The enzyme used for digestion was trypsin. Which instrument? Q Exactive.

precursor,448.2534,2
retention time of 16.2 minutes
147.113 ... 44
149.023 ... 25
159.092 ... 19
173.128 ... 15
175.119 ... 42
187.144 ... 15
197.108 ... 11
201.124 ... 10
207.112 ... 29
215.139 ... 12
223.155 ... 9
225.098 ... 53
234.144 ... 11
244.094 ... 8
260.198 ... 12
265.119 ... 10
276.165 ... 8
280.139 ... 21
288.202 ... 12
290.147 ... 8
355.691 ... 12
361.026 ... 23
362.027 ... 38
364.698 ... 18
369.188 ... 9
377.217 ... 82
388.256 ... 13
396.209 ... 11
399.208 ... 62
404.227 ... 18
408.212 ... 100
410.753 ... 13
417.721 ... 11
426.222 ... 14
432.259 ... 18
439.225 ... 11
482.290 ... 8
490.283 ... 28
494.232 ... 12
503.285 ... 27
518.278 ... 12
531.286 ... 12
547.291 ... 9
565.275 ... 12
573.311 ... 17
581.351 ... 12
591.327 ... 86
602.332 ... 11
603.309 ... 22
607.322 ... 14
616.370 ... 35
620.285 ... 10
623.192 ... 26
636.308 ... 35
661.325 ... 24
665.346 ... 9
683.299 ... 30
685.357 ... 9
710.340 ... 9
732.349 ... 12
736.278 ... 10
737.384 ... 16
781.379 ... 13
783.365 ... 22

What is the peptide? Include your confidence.
1. AAHLDGALK - 99%

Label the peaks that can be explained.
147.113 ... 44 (y1)
149.023 ... 25 (?)
159.092 ... 19 (?)
173.128 ... 15 (?)
175.119 ... 42 (?)
187.144 ... 15 (?)
197.108 ... 11 (?)
201.124 ... 10 (?)
207.112 ... 29 (?)
215.139 ... 12 (?)
223.155 ... 9 (?)
225.098 ... 53 (?)
234.144 ... 11 (?)
244.094 ... 8 (int DGA)
260.198 ... 12 (y2)
265.119 ... 10 (?)
276.165 ... 8 (?)
280.139 ... 21 (b3)
288.202 ... 12 (?)
290.147 ... 8 (?)
355.691 ... 12 (?)
361.026 ... 23 (?)
362.027 ... 38 (?)
364.698 ... 18 (?)
369.188 ... 9 (?)
377.217 ... 82 (y7(2+))
388.256 ... 13 (y4)
396.209 ... 11 (?)
399.208 ... 62 (?)
404.227 ... 18 (y8-17(2+))
408.212 ... 100 (?)
410.753 ... 13 (?)
417.721 ... 11 (?)
426.222 ... 14 (?)
432.259 ... 18 (?)
439.225 ... 11 (?)
482.290 ... 8 (?)
490.283 ... 28 (?)
494.232 ... 12 (?)
503.285 ... 27 (y5)
518.278 ... 12 (?)
531.286 ... 12 (?)
547.291 ... 9 (?)
565.275 ... 12 (b6)
573.311 ... 17 (?)
581.351 ... 12 (?)
591.327 ... 86 (?)
602.332 ... 11 (?)
603.309 ... 22 (?)
607.322 ... 14 (?)
616.370 ... 35 (y6)
620.285 ... 10 (?)
623.192 ... 26 (?)
636.308 ... 35 (b7)
661.325 ... 24 (?)
665.346 ... 9 (?)
683.299 ... 30 (?)
685.357 ... 9 (?)
710.340 ... 9 (?)
732.349 ... 12 (?)
736.278 ... 10 (?)
737.384 ... 16 (?)
781.379 ... 13 (?)
783.365 ... 22 (?)